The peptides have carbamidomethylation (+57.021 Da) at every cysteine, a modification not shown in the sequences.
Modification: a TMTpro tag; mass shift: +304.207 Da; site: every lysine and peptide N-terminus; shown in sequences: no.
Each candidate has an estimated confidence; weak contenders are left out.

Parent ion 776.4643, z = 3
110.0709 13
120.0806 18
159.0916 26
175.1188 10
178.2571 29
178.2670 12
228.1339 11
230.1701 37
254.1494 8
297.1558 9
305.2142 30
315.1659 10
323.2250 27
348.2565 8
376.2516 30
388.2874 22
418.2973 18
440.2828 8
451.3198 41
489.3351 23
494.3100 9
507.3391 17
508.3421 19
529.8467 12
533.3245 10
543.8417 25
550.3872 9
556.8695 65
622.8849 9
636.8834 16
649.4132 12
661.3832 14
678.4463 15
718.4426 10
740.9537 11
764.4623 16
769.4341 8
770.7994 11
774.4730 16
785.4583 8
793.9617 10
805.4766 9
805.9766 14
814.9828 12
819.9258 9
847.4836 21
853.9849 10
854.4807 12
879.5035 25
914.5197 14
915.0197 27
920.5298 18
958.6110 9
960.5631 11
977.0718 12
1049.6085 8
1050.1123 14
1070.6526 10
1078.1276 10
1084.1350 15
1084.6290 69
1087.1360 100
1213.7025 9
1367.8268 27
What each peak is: no ion series assigned
Best match: not identified
Measured neutral mass: 2326.371 Da

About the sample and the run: The sample analysed here came from Mus musculus. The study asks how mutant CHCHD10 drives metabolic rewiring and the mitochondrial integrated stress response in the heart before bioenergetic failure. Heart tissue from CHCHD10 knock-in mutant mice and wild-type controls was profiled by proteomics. Sample conditions: material: heart. The sample was digested using trypsin. The spectra come from Orbitrap Fusion Lumos, and fragmentation was by HCD.